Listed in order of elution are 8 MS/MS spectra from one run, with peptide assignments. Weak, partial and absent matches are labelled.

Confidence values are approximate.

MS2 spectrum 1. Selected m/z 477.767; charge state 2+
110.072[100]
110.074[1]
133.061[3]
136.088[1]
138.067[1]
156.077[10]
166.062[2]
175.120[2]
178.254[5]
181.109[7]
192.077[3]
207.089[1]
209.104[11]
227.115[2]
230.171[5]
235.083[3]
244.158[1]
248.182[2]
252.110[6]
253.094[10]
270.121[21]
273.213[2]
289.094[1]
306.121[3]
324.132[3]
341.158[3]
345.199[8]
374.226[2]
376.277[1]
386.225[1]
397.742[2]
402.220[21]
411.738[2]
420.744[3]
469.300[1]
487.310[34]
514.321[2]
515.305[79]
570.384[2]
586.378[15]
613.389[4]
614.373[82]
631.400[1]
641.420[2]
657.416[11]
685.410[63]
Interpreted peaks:
immonium H	110.072
b(4)	614.373
b(3)	515.305
b(5)	685.410
a(3)	487.310
b(2)	402.220
y(2)	270.121
a(4)	586.378
int. AH	209.104
a(5)	657.416
y(2)-NH3	253.094
b(1)	345.199
int. AH-CO	181.109
y(2)-H2O	252.110
whole tag	230.171
y(1)	133.061
y(3)	341.158
y(3)-NH3	324.132
a(2)	374.226
b(6)^2	411.738
Top hit: [+229.1629]-DGIVAHN
Posterior probability: 99%

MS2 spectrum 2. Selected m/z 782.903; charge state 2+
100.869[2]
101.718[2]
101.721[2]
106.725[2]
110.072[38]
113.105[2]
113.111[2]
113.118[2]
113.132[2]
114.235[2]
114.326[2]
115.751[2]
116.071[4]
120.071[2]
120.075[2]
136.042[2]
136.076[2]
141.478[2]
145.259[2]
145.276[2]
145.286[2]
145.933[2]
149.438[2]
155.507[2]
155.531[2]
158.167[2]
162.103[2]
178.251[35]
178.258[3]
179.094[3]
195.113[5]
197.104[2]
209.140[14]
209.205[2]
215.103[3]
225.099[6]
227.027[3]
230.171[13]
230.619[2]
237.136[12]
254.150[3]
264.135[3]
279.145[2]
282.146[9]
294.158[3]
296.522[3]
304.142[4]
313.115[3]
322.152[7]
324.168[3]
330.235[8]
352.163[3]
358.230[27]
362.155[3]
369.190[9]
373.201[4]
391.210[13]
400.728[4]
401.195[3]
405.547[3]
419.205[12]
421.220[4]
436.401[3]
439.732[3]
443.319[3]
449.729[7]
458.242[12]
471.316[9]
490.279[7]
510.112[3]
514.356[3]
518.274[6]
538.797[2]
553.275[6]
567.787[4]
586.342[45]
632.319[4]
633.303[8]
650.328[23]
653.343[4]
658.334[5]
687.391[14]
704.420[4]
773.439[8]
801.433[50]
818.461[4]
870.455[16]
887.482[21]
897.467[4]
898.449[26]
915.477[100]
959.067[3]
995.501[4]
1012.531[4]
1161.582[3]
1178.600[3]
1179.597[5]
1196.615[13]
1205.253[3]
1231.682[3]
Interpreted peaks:
b(6)	915.477
b(5)	801.433
b(3)	586.342
immonium H	110.072
b(1)	358.230
b(6)-NH3	898.449
y(6)	650.328
a(6)	887.482
int. HV-CO	209.140
b(4)	687.391
whole tag	230.171
b(9)	1196.615
int. PPSH	419.205
int. HV	237.136
b(2)	471.316
int. PPS	282.146
y(3)	369.190
a(5)	773.439
a(1)	330.235
y(6)-NH3	633.303
int. PSH	322.152
int. PPSHV	518.274
y(5)	553.275
int. SH	225.099
b(9)-NH3	1179.597
int. PP	195.113
b(10)-H2O^2	658.334
b(7)-NH3	995.501
b(7)	1012.531
b(6)-H2O	897.467
y(6)-H2O	632.319
int. PSH-H2O	304.142
int. PSHV	421.220
b(9)-H2O	1178.600
int. PPS-H2O	264.135
y(2)-NH3	215.103
y(3)-NH3	352.163
int. SHV	324.168
a(2)	443.319
int. SH-CO	197.104
Top hit: [+229.1629]-QLDTNNPPSHVN
Posterior probability: 99%

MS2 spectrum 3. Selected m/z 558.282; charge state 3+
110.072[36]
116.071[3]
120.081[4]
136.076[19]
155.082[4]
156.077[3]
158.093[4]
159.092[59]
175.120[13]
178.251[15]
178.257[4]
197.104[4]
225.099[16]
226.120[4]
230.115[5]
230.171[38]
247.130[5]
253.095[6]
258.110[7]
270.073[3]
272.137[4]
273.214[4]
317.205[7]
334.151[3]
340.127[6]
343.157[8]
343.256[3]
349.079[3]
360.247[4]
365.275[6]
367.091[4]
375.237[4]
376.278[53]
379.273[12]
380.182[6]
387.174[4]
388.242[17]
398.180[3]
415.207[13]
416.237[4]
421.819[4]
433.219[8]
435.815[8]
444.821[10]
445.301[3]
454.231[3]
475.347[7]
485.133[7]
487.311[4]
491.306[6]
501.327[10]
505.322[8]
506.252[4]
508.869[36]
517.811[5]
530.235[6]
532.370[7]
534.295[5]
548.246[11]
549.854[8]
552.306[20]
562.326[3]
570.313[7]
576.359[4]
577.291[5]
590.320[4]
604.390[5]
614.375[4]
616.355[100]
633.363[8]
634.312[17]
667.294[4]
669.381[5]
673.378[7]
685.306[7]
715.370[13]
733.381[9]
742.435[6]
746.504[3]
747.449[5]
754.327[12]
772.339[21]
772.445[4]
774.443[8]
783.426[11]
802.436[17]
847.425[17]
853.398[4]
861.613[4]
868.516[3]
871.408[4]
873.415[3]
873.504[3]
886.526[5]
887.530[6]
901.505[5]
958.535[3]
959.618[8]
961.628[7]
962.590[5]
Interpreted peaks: none
Top hit: no peptide assigned

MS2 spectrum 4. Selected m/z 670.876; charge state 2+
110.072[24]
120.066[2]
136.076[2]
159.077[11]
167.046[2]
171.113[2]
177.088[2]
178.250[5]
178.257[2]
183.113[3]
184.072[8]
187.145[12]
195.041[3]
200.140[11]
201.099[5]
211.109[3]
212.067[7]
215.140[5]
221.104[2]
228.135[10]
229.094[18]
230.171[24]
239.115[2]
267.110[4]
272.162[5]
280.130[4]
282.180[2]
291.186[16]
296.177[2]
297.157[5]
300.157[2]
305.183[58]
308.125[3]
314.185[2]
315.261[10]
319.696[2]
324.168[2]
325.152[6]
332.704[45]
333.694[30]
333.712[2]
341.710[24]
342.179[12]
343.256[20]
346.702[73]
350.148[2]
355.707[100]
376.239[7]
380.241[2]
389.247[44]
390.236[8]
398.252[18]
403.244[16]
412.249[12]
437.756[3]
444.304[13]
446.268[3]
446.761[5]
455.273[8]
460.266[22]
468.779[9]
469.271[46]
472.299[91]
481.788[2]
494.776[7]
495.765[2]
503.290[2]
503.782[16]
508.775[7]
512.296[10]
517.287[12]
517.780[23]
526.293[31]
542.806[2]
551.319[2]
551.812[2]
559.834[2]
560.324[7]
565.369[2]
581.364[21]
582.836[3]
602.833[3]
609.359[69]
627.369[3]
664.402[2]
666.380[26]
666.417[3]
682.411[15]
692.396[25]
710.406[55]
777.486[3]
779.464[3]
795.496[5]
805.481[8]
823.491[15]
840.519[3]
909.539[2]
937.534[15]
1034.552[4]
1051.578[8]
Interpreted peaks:
b(2)	472.299
b(3)	609.359
b(4)	710.406
b(6)^2	469.271
b(7)^2	526.293
b(4)-H2O	692.396
immonium H	110.072
whole tag	230.171
b(7)-NH3^2	517.780
b(6)-H2O^2	460.266
a(3)	581.364
b(1)	343.256
int. NN	229.094
b(5)-H2O^2	403.244
b(6)	937.534
b(5)	823.491
a(4)	682.411
a(2)	444.304
b(5)^2	412.249
int. TI-CO	187.145
int. INN	342.179
b(7)-H2O^2	517.287
y(2)-H2O	159.077
int. IN-CO	200.140
int. IN	228.135
a(1)	315.261
b(5)-H2O	805.481
b(7)	1051.578
y(3)-H2O	272.162
a(5)	795.496
int. TI	215.140
int. NN-CO	201.099
b(7)-NH3	1034.552
int. EH	267.110
b(8)^2	582.836
b(9)-NH3^2	602.833
y(1)	120.066
int. HT-H2O	221.104
y(2)	177.088
int. HT	239.115
a(6)	909.539
int. LG	171.113
Top hit: [+229.1629]-LEHTINNLGT
Posterior probability: 99%

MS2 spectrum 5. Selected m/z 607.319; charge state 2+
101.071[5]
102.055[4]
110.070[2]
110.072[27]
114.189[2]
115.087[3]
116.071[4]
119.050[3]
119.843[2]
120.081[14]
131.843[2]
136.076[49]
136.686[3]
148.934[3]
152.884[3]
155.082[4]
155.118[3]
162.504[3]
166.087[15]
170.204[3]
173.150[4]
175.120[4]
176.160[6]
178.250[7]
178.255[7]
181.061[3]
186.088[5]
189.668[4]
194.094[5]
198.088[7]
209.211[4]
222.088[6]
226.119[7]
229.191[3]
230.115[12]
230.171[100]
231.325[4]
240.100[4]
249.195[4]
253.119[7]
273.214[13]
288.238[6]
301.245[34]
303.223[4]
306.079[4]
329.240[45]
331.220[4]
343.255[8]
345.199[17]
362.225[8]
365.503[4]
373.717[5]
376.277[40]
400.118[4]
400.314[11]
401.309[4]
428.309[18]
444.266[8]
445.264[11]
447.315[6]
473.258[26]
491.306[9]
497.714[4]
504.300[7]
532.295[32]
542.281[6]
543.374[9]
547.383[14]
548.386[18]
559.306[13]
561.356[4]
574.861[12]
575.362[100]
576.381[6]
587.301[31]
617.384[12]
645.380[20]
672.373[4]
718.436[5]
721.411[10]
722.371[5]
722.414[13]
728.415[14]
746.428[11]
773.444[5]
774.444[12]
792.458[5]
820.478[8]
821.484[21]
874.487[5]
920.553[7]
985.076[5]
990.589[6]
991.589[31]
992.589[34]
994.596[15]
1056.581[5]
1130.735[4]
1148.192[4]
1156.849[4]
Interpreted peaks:
whole tag	230.171
b(4)	532.295
b(5)	645.380
y(1)	166.087
immonium F	120.081
b(6)-H2O	728.415
a(5)	617.384
b(6)	746.428
b(3)	445.264
y(2)	253.119
a(4)	504.300
immonium Q	101.071
b(7)	874.487
a(6)	718.436
b(1)	331.220
a(1)	303.223
Top hit: [+229.1629]-TGGSLTQSSF
Posterior probability: 90%

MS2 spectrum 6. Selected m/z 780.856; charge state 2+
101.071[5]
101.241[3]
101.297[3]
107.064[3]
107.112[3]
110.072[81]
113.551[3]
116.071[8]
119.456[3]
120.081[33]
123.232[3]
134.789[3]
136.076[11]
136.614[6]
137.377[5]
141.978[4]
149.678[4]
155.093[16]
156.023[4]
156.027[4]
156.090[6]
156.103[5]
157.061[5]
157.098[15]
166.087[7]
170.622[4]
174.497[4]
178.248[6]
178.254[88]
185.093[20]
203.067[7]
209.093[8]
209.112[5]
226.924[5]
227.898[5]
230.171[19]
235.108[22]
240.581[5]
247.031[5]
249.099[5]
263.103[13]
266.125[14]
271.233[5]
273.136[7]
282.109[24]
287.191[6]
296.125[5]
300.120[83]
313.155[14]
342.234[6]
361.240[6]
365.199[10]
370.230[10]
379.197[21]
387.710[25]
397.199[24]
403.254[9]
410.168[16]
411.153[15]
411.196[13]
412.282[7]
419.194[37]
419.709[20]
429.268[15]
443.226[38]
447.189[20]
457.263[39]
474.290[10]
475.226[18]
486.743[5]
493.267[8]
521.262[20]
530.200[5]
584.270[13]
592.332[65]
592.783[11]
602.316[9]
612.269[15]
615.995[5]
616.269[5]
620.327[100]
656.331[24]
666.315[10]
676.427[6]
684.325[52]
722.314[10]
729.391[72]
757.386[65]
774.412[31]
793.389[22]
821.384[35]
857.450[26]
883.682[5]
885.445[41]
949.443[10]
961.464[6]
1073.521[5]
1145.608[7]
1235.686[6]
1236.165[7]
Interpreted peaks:
b(4)-CH4SO	620.327
int. PSD	300.120
immonium H	110.072
b(5)-CH4SO	757.386
b(4)	684.325
b(6)-CH4SO	885.445
b(3)-CH4SO	457.263
b(5)	821.384
immonium F	120.081
int. PSD-H2O	282.109
a(4)	656.331
a(5)	793.389
int. PSDF	447.189
b(3)	521.262
whole tag	230.171
b(6)^2	475.226
y(3)-H2O	410.168
y(5)	612.269
y(2)	313.155
b(5)^2	411.196
immonium Y	136.076
b(2)-CH4SO	370.230
b(4)-H2O	666.315
b(6)	949.443
y(6)-H2O	722.314
a(3)	493.267
y(1)	166.087
b(1)	287.191
b(9)-NH3^2	616.269
immonium Q	101.071
Top hit: [+229.1629]-GM[+15.9949]SYHQPSDFF
Posterior probability: 99%

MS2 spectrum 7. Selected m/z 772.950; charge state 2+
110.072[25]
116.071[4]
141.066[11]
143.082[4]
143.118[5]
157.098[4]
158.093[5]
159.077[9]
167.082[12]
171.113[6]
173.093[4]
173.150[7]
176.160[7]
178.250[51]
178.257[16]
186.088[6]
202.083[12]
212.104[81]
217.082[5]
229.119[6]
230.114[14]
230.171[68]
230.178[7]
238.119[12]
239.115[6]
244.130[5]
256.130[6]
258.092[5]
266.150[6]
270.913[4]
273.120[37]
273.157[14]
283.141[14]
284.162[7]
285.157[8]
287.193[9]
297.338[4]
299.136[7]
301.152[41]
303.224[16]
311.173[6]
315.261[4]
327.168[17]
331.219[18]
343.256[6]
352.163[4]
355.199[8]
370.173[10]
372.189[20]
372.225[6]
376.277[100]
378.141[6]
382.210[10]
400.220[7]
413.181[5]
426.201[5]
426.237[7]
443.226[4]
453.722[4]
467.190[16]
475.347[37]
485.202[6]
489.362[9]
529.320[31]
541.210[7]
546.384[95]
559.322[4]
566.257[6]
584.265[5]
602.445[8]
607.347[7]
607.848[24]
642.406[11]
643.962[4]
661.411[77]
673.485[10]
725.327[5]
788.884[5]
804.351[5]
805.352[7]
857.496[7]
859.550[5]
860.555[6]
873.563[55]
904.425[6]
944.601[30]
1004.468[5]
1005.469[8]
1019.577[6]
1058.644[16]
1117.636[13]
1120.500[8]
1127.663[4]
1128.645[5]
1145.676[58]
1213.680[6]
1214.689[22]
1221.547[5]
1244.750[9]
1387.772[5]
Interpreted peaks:
y(1)	376.277
whole tag	230.171
y(9)^2+i	607.848
y(9)+i	1214.689
b(1)	331.219
a(1)	303.224
y(4)	673.485
y(2)	489.362
y(3)	602.445
y(9)^2	607.347
y(9)	1213.680
y(7)	1019.577
y(6)+i	860.555
y(6)	859.550
Top hit: [+229.1629]-TPPC[+57.0215]ADALIK[+229.1629] with an M+1 precursor
Posterior probability: 65%

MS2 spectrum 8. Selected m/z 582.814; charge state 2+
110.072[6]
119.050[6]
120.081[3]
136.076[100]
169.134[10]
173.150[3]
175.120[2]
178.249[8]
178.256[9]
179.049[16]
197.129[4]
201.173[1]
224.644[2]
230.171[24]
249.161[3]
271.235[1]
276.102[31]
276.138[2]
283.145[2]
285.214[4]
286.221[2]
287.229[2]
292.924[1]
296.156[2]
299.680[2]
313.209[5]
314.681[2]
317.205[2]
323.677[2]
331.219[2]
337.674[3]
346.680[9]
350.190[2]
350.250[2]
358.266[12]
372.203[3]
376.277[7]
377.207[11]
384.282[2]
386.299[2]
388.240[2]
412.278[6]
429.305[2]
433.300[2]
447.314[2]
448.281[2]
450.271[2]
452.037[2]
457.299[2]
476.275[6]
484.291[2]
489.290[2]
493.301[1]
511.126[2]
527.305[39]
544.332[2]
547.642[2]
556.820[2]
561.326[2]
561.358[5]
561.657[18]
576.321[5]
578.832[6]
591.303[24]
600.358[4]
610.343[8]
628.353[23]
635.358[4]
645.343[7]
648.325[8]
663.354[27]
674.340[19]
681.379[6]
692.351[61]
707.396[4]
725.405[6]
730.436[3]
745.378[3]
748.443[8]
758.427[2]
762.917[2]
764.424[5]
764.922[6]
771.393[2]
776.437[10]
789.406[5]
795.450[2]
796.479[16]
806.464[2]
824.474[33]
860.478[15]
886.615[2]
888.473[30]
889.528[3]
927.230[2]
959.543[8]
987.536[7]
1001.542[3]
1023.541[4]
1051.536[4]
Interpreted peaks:
y(2)	276.102
b(5)	663.354
whole tag	230.171
y(1)	179.049
b(6)	776.437
a(6)	748.443
b(5)-H2O	645.343
b(4)	576.321
a(5)	635.358
b(7)	889.528
b(3)	489.290
b(1)	331.219
b(6)-H2O	758.427
b(2)	388.240
Top hit: [+229.1629]-TGTSSILPC[+57.0215]
Posterior probability: 90%

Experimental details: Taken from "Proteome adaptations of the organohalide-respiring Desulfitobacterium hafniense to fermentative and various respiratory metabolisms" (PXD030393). Organism(s): Desulfitobacterium hafniense DCB-2. Sample details: strain: DCB-2; material: cells; extract: OFF-Gel peptide fraction; fraction: 04. Digested with trypsin. Setup: Orbitrap Fusion Lumos, HCD.